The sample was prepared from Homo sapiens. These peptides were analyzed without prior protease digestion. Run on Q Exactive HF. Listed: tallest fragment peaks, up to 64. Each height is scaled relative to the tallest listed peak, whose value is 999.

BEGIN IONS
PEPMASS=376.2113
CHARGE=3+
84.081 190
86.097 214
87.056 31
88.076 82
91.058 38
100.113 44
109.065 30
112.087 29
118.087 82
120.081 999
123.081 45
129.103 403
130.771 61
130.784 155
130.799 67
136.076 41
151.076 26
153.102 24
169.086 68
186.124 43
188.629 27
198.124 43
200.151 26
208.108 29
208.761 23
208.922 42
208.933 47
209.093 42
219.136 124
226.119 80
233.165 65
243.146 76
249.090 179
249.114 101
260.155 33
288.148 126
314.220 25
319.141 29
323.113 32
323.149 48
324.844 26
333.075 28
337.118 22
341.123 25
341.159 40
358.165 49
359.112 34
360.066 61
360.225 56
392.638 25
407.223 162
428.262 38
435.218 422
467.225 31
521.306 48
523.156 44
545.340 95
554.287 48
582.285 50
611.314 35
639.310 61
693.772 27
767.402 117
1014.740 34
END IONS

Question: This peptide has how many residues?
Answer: Its length is 9 residues.

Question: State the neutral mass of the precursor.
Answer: Take the m/z, subtract 1.00728, multiply what remains by 3, and you get 1125.612 Da.

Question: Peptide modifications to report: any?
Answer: No.

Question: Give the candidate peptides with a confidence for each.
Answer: RMFFGKNKV (99%)

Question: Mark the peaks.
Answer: 84.081 imm(K-NH3), 87.056 imm(N), 112.087 imm(R-NH3), 118.087 y_1, 120.081 imm(F), 186.124 int GK, 243.146 int KN, 260.155 a_2, 288.148 b_2, 360.225 y_3, 407.223 a_3, 428.262 int GKNK, 435.218 b_3, 545.340 y_5, 554.287 a_4, 582.285 b_4, 611.314 a_5, 639.310 b_5, 767.402 b_6